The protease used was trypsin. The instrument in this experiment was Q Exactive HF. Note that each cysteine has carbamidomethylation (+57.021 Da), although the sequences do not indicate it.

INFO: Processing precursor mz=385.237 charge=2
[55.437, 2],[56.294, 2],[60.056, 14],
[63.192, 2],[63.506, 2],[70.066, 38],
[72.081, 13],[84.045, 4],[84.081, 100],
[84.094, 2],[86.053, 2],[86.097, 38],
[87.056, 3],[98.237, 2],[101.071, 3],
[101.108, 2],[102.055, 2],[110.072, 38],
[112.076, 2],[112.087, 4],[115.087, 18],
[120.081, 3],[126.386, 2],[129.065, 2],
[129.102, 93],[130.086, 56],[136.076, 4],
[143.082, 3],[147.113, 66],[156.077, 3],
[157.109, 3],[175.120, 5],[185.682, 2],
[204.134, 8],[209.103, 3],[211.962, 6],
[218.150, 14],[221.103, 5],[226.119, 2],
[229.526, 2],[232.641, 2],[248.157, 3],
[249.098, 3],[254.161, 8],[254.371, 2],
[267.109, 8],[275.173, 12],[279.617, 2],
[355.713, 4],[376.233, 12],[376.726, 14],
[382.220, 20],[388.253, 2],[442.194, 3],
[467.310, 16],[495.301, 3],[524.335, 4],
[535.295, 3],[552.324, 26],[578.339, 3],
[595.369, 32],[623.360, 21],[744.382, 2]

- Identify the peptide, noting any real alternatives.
  * RPQIGAK 98%

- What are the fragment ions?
  84.08 -> imm(K-NH3) | 129.10 -> y1-H2O | 147.11 -> y1 | 130.09 -> y1-NH3 | 86.10 -> imm(L/I) | 70.07 -> imm(P) | 595.37 -> a6 | 552.32 -> b5 | 623.36 -> b6 | 382.22 -> b3 | 467.31 -> a4 | 376.73 -> precursor-NH3++ | 218.15 -> y2 | 275.17 -> y3 | 376.23 -> precursor-H2O++ | 254.16 -> b2 | 112.09 -> imm(R-NH3) | 84.05 -> imm(Q-NH3) | 535.30 -> b5-NH3 | 495.30 -> b4 | 101.07 -> imm(Q) | 248.16 -> b4++ | 226.12 -> internal-PQ | 388.25 -> y4 | 101.11 -> imm(K) | 129.07 -> internal-GA

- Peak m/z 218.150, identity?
  The ion observed at m/z 218.150 is y2. It represents the last 2 residues (AK), charge 1+.

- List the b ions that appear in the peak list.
  b2, b3, b4, b5 and b6.

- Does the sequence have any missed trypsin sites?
  No, none.